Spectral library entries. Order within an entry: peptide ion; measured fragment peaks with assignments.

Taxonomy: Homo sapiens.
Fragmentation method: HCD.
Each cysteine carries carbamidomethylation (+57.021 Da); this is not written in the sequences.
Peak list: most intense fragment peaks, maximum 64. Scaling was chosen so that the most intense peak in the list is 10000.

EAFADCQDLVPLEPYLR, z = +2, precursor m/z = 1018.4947
120.081 (968) <Imm-F>
136.075 (110) <Imm-Y>
175.119 (464) <y1>
201.087 (443) <b2>
213.160 (110) <internal-LV>
219.112 (114) <internal-AF>
289.097 (287) <internal-CQ>
330.144 (384) <b3-H2O>
334.139 (363) <internal-FAD>
348.156 (304) <b3>
401.182 (137) <b4-H2O>
404.121 (561) <internal-DCQ>
419.191 (129) <b4>
516.207 (288) <b5-H2O>
519.148 (345) <internal-DCQD>
531.288 (128) <y4-NH3>
533.235 (154)
534.220 (175) <b5>
548.320 (2607) <y4>
590.187 (309)
632.235 (101)
676.237 (143) <b6-H2O>
677.355 (562) <y5>
737.250 (328)
802.341 (125)
870.476 (131) <y7-NH3>
887.500 (10000) <y7>
919.316 (281) <b8-H2O>
937.330 (320) <b8>
986.570 (1312) <y8>
1048.498 (107)
1050.417 (129) <b9>
1099.638 (471)
1149.471 (144)
1150.491 (148)
1214.679 (622) <y10>
1215.668 (464)
1325.697 (119) <y11-NH3>
1343.733 (168)
1502.768 (140) <y12>
1617.745 (295)
1618.785 (139)
1695.149 (123)
Estimated confidence: near certain

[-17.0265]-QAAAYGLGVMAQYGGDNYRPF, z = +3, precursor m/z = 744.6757
120.081 (505) <Imm-F>
129.102 (443)
136.076 (2549) <Imm-Y>
147.113 (476)
172.115 (1282)
185.092 (274)
199.181 (289)
211.143 (257)
213.087 (495)
217.137 (6362)
226.118 (1941) <a3>
227.175 (616)
228.134 (540) <internal-GLG>
243.134 (269)
245.132 (10000)
254.113 (3020) <b3>
263.139 (4983) <y2>
280.130 (287)
288.139 (255) <internal-GVM>
294.952 (470)
297.156 (4050) <a4>
299.207 (587)
312.156 (303)
313.193 (299)
325.151 (8862) <b4>
327.203 (457) <internal-GLGV>
331.144 (579) <internal-MAQ>
358.215 (2087)
419.241 (1770) <y3>
445.239 (263)
460.217 (1531) <a5>
462.265 (524)
488.215 (2932) <b5>
545.235 (4902) <b6>
565.801 (1093)
566.304 (1097)
582.305 (1103) <y4>
622.347 (439)
656.397 (611)
658.327 (944)
696.347 (1294) <y5>
715.339 (1321) <b8>
716.352 (293)
784.372 (276)
811.379 (544) <y6>
814.410 (1093) <b9>
815.436 (285)
820.405 (827)
823.393 (261)
833.426 (772)
834.418 (257)
868.396 (1554) <y7>
925.415 (4375) <y8>
967.545 (1490)
1033.558 (697)
1082.607 (262)
1088.477 (2546) <y9>
1090.499 (536)
1130.595 (9795)
1216.540 (701) <y10>
1243.674 (839)
1287.589 (611)
1288.594 (623)
1418.604 (493)
Estimated confidence: near certain

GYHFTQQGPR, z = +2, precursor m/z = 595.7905
110.065 (247)
110.072 (4907) <Imm-H>
110.079 (371)
115.057 (200)
133.086 (460)
136.076 (969) <Imm-Y>
138.066 (164)
175.119 (238) <y1>
177.113 (328)
193.098 (1175) <a2>
197.235 (154)
213.994 (255)
239.093 (281)
241.095 (217)
257.140 (478) <internal-HF-CO>
272.172 (260) <y2>
272.538 (159)
284.009 (430)
285.011 (435)
285.135 (1646) <internal-HF>
287.007 (420)
295.119 (241)
299.062 (370)
311.259 (321)
312.169 (403) <y3-NH3>
323.115 (230)
329.197 (667) <y3>
339.291 (351)
340.141 (3794) <b3-H2O>
355.072 (351)
356.072 (776)
357.070 (1121)
358.152 (4248) <b3>
359.297 (919)
367.217 (1941)
385.226 (2688)
434.166 (198)
457.252 (264) <y4>
476.741 (426) <y8-H2O²⁺>
484.962 (267)
485.747 (4558) <y8²⁺>
498.890 (273)
505.220 (344) <b4>
561.494 (306)
577.582 (273)
578.273 (1224)
585.310 (1107) <y5>
586.785 (298) <prec-H2O²⁺>
587.278 (265) <prec-NH3²⁺>
597.564 (891)
668.351 (294) <y6-H2O>
686.360 (6909) <y6>
816.405 (348) <y7-NH3>
833.428 (10000) <y7>
970.483 (1265) <y8>
970.680 (290)
1059.371 (247)
1132.234 (241)
Estimated confidence: near certain

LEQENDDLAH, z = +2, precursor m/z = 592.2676
101.072 (3049) <Imm-Q>
102.056 (2681) <Imm-E>
110.072 (2495) <Imm-H>
120.081 (532)
129.066 (890)
129.102 (980)
136.076 (4016)
147.113 (831)
156.065 (449)
156.077 (8896) <y1>
171.076 (421)
175.120 (3140)
197.129 (460)
201.087 (1393)
209.103 (539) <y2-H2O>
211.072 (908)
212.103 (858)
213.086 (504)
215.140 (10000) <a2>
227.115 (4219) <y2>
232.140 (1533)
239.095 (442)
240.098 (2108) <internal-EQ-H2O>
241.083 (1949)
243.135 (4563) <b2>
244.092 (424) <internal-EN>
258.108 (1666) <internal-EQ>
262.154 (1587)
285.010 (1221)
299.063 (945)
304.160 (700)
325.114 (411)
340.201 (1733) <y3>
343.124 (455)
355.071 (5869)
360.151 (947)
371.196 (477) <b3>
401.216 (5649)
455.230 (1719) <y4>
462.197 (4578) <y8-H2O²⁺>
471.201 (983) <y8²⁺>
516.245 (1885)
567.168 (417)
570.257 (1671) <y5>
574.263 (427)
584.191 (525)
585.179 (1322)
679.304 (511)
680.307 (1187)
684.297 (3730) <y6>
687.300 (881)
698.269 (433)
768.309 (1085)
795.323 (1102) <y7-H2O>
813.340 (3428) <y7>
816.337 (956)
839.335 (516)
840.332 (1025)
923.390 (1826) <y8-H2O>
924.372 (3887) <y8-NH3>
941.393 (1727) <y8>
942.408 (800)
954.372 (1023)
1052.419 (978) <y9-H2O>
Estimated confidence: near certain

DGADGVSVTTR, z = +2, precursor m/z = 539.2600
129.103 (602)
136.076 (182)
145.061 (201) <a2>
159.065 (186)
173.056 (2615) <b2>
175.119 (288) <y1>
199.072 (620)
216.099 (606) <a3>
244.094 (2759) <b3>
261.055 (285)
272.124 (189) <internal-DGV>
276.166 (228) <y2>
299.063 (651)
301.060 (1186)
306.991 (250)
315.166 (217)
341.110 (278) <b4-H2O>
359.121 (1840) <b4>
361.205 (609)
377.214 (1671) <y3>
398.131 (568) <b5-H2O>
403.844 (446)
412.183 (233)
413.169 (238)
416.143 (825) <b5>
417.033 (199)
418.038 (290)
426.753 (699)
451.195 (224)
453.245 (300)
454.194 (657)
454.979 (400)
464.962 (204)
465.953 (188)
468.870 (231)
469.206 (910)
476.282 (1126) <y4>
485.903 (179)
486.880 (1631)
487.155 (170)
487.214 (877) <a6>
488.864 (650)
495.252 (213)
497.200 (822) <b6-H2O>
504.891 (206)
506.107 (601)
515.210 (1754) <b6>
530.258 (1412) <prec-H2O²⁺>
563.316 (10000) <y5>
584.231 (238) <b7-H2O>
627.362 (175)
634.598 (463)
634.850 (515)
662.386 (1682) <y6>
683.296 (200) <b8-H2O>
702.252 (179)
719.406 (4746) <y7>
747.981 (229)
748.094 (196)
816.432 (298)
834.433 (4758) <y8>
905.476 (261) <y9>
1035.666 (180)
1041.823 (177)
Estimated confidence: very likely